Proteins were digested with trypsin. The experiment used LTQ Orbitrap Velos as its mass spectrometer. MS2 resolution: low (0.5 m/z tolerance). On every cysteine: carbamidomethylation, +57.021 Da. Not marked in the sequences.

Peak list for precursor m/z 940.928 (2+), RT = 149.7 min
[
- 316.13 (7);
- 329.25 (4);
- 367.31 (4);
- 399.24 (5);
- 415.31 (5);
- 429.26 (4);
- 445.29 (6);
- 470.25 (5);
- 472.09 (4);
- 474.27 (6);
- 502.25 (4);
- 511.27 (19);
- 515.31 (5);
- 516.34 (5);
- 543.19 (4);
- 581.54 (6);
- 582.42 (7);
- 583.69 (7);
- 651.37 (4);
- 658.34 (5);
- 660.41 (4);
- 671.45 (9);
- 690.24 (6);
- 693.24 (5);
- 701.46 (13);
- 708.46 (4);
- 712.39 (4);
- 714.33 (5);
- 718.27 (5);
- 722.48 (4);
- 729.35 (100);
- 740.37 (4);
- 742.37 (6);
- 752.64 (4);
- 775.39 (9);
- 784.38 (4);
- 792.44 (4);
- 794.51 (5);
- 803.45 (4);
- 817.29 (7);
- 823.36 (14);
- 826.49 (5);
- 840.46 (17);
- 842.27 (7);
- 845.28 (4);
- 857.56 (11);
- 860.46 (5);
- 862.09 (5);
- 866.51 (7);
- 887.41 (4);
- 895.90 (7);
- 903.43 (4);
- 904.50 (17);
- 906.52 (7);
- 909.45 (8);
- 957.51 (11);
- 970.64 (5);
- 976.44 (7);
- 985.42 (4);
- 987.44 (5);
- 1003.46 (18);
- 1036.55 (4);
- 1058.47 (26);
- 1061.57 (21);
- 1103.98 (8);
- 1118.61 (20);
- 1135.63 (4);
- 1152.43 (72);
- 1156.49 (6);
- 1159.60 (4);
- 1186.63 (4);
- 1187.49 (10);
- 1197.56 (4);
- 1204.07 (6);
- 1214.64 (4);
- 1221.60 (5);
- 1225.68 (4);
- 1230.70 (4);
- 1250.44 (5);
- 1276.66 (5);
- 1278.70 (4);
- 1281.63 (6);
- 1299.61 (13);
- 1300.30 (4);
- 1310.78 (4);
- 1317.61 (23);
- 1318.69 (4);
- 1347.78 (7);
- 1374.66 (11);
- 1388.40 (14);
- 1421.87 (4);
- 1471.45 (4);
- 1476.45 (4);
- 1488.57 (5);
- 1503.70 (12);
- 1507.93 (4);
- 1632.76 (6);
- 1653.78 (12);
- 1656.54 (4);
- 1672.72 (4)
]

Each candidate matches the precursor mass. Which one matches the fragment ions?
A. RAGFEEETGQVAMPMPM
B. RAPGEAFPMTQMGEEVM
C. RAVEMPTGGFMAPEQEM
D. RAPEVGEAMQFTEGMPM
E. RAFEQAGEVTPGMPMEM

Best fit: B

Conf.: 0.99
Identified fragments: y7 at 823.36, y10 at 1152.43, y11 at 1299.61, y15 at 1653.78, b5 at 511.27, b6 at 582.42, b7 at 729.35, b8 at 826.49, b9 at 957.51, b10 at 1058.47, b11 at 1186.63, b12 at 1317.61, b13 at 1374.66, b14 at 1503.70, b15 at 1632.76, y11-H2O at 1281.63, b7-NH3 at 712.39, b16-H2O^2+ at 857.56, a7 at 701.46, b12 iso1 at 1318.69